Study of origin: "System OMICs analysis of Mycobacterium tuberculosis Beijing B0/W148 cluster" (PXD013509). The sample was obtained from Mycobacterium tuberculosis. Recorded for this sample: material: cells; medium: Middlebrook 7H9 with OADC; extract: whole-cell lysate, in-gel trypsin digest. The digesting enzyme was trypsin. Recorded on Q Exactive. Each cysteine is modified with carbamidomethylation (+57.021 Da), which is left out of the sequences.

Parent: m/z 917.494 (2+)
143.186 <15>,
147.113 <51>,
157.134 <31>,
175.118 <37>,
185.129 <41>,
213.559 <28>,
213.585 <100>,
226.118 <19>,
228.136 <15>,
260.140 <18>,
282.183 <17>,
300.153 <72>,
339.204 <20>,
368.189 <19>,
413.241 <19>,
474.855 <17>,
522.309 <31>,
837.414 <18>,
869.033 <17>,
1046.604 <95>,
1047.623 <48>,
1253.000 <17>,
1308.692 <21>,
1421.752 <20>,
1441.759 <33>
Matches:
1. ALDLLDISRPTMDFVK 0.90
PTMs: none
Chemical formula: C82H136N20O25S
Monoisotopic mass: 1832.9706 Da
Explained intensity: 33%
Bond coverage: 5 of 15
Neutral mass: 1832.973 Da
Residues whose order the peaks leave open: A1-L2, L5-R9, P10-V15
Assignments: y(1) = 147.113; a(2) = 157.134; b(2) = 185.129; b(3) = 300.153; b(4) = 413.241; y(7) = 837.414; b(12)-H2O = 1308.692; y(12) = 1421.752